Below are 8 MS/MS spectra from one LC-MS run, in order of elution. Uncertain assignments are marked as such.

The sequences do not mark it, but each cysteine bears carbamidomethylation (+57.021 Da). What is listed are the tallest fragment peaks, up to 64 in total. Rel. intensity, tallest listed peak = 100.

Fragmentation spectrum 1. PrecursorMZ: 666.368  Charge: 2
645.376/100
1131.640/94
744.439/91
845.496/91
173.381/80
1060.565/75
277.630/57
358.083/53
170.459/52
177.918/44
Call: VTANTTVQTVAAR
Match confidence: 0.90
Interpreted peaks: y6 = 645.38; y7 = 744.44; y8 = 845.50; y10 = 1060.57

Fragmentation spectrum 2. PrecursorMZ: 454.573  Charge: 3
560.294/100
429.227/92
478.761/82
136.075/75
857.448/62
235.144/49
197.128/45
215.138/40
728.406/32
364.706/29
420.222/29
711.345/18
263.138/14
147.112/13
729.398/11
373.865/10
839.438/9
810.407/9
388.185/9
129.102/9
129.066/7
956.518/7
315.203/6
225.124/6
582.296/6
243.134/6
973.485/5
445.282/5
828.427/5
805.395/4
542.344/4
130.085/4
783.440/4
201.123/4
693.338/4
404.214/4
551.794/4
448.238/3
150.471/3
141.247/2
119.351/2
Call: EIYVEGERAPAK
Match confidence: 0.99
Interpreted peaks: y1-18 = 129.10; y1-17 = 130.09; immonium Y = 136.08; y1 = 147.11; y2-17 = 201.12; a2 = 215.14; b2-18 = 225.12; YV-28 internal = 235.14; b2 = 243.13; YV internal = 263.14; y3 = 315.20; y7^2 = 364.71; y10^3 = 373.87; b3-18 = 388.19; y8-18^2 = 420.22; y8^2 = 429.23; y9^2 = 478.76; y5 = 542.34; y10^2 = 560.29; y7 = 728.41; y8-18 = 839.44; y8 = 857.45; y9 = 956.52

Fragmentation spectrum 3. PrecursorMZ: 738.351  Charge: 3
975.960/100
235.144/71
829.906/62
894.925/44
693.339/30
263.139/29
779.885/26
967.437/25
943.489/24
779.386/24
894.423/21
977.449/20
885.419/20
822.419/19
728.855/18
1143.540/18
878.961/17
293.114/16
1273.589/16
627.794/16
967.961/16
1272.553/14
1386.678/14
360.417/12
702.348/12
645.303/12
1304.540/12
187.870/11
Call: YVYETTALEGNSHTLEETR
Match confidence: 0.90
Interpreted peaks: a2 = 235.14; b2 = 263.14; YE internal = 293.11; y11-18^2 = 627.79; y12^2 = 693.34; y13^2 = 728.86; y14^2 = 779.39; y14^2 13C = 779.89; y15^2 = 829.91; y16-18^2 = 885.42; y16^2 = 894.42; y16^2 13C = 894.93; y17-17^2 = 967.44; y17^2 = 975.96; y10 = 1143.54

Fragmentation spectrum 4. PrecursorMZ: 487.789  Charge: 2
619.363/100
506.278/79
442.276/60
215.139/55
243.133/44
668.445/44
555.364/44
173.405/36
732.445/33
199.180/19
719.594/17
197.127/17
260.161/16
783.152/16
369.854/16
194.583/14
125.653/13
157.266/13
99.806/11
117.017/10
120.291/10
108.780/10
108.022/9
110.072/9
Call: ELILAM[+15.9949]LR
Match confidence: 0.90
Interpreted peaks: a2 = 215.14; b2 = 243.13; y4-64 = 442.28; y4 = 506.28; y5-64 = 555.36; y5 = 619.36; y6-64 = 668.45; y6 = 732.45

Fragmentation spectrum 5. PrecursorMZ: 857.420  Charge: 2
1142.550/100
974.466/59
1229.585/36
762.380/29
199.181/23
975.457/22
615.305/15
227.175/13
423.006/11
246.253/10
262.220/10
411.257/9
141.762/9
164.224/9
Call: LIEESPAPDFPDEVR
Match confidence: 0.90
Interpreted peaks: a2 = 199.18; b2 = 227.18; y5 = 615.31; y6 = 762.38; y8 = 974.47; y10 = 1142.55; y11 = 1229.59

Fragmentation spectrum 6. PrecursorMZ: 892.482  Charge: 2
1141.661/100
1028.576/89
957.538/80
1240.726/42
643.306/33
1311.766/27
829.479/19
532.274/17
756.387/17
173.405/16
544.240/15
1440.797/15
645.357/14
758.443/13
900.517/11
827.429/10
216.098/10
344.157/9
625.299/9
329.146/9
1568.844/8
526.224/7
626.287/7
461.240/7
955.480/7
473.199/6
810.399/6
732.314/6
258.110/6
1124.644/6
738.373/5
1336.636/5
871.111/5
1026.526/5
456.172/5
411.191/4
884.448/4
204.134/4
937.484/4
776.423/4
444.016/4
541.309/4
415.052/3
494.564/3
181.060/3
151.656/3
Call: SQQEAVIAGAALLAQEGK
Match confidence: 0.99
Interpreted peaks: y2 = 204.13; b2 = 216.10; QE internal = 258.11; QEA internal = 329.15; b3 = 344.16; b4-17 = 456.17; y4 = 461.24; b4 = 473.20; b5-18 = 526.22; y5 = 532.27; b5 = 544.24; b6-18 = 625.30; b6 = 643.31; y6 = 645.36; b7-18 = 738.37; b7 = 756.39; y7 = 758.44; y16-17^2 = 776.42; b8-17 = 810.40; b8 = 827.43; y8 = 829.48; b9 = 884.45; y9 = 900.52; b10-18 = 937.48; b10 = 955.48; y10 = 957.54; b11 = 1026.53; y11 = 1028.58; y12-17 = 1124.64; y12 = 1141.66; y13 = 1240.73; y14 = 1311.77; y15 = 1440.80

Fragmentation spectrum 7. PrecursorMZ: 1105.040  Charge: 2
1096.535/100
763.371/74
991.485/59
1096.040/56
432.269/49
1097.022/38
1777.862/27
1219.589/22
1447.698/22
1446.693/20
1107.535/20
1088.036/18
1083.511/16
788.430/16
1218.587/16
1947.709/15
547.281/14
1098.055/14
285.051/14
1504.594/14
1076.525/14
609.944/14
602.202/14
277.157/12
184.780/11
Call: GFLTGAIQSIDDLDESDTRR
Match confidence: 0.90
Interpreted peaks: y3 = 432.27; b6 = 547.28; y6 = 763.37; b8 = 788.43; y8 = 991.49; y19^2 = 1076.53; precursor-18^2 = 1096.04; precursor-17^2 = 1096.54; b12 = 1218.59; b12 13C = 1219.59; b14 = 1446.69; b14 13C = 1447.70

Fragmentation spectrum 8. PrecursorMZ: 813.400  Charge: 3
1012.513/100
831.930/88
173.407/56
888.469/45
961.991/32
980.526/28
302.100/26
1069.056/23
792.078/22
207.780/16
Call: DDALTM[+15.9949]IGELDAVLTDGFVDRR
Match confidence: 0.60
Could also be: other [0.40]
Interpreted peaks: b3 = 302.10; y15^2 = 831.93; y16^2 = 888.47; y17^2 = 961.99; y18^2 = 1012.51; y19^2 = 1069.06

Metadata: Sample source (organism): Ferrimicrobium acidiphilum DSM 19497. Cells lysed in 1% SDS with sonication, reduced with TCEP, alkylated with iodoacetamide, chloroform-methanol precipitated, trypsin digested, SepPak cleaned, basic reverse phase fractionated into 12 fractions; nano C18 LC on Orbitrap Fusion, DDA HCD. Sample conditions: strain: DSM 19497; material: cells. Protease: trypsin. Instrument and fragmentation method: Orbitrap Fusion, HCD.